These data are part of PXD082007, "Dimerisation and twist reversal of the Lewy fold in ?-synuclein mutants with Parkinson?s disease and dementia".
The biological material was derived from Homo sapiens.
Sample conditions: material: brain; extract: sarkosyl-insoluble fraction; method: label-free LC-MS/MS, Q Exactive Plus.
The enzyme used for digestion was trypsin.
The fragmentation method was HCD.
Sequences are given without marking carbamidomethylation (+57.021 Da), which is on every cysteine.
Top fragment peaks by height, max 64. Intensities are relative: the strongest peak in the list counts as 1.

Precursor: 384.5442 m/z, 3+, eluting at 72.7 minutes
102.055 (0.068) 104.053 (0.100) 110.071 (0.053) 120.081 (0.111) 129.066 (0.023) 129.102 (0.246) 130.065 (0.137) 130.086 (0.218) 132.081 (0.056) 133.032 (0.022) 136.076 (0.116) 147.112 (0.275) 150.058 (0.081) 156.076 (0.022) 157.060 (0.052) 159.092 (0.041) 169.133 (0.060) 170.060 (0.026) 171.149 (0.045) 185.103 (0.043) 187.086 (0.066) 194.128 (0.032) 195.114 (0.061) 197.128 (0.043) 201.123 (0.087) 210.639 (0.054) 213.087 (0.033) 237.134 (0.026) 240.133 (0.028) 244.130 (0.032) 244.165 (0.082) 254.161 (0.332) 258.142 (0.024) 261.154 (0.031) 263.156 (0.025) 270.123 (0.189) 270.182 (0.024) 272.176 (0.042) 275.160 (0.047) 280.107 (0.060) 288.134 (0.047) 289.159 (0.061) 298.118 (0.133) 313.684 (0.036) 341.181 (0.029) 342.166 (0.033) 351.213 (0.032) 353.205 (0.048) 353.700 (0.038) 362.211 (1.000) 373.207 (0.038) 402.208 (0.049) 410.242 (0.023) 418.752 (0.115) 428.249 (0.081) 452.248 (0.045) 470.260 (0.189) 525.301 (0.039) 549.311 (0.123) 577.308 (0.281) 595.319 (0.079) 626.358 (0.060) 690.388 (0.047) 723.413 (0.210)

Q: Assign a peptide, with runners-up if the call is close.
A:
#1 EWIPRPPEK 99%

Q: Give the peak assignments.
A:
m/z 102.055: a1
m/z 129.102: y1-H2O
m/z 130.086: y1-NH3
m/z 147.112: y1
m/z 159.092: imm(W)
m/z 195.114: PP internal
m/z 254.161: PR internal
m/z 258.142: y2-H2O
m/z 288.134: a2
m/z 298.118: b2-H2O
m/z 313.684: y5++
m/z 351.213: PRP internal
m/z 353.205: y6-H2O++
m/z 353.700: y6-NH3++
m/z 362.211: y6++
m/z 373.207: y3
m/z 410.242: y7-NH3++
m/z 418.752: y7++
m/z 452.248: y4-H2O
m/z 470.260: y4
m/z 577.308: PRPPE internal
m/z 626.358: y5
m/z 723.413: y6

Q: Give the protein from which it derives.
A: Platelet-activating factor acetylhydrolase IB subunit beta (PAFAH1B1, P43034), residues 93 to 101.

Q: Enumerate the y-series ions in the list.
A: y1, y3, y4, y5, y6 and y7.

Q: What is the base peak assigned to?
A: The ion observed at m/z 362.211 is y6++. It represents the last 6 residues (PRPPEK), charge 2+.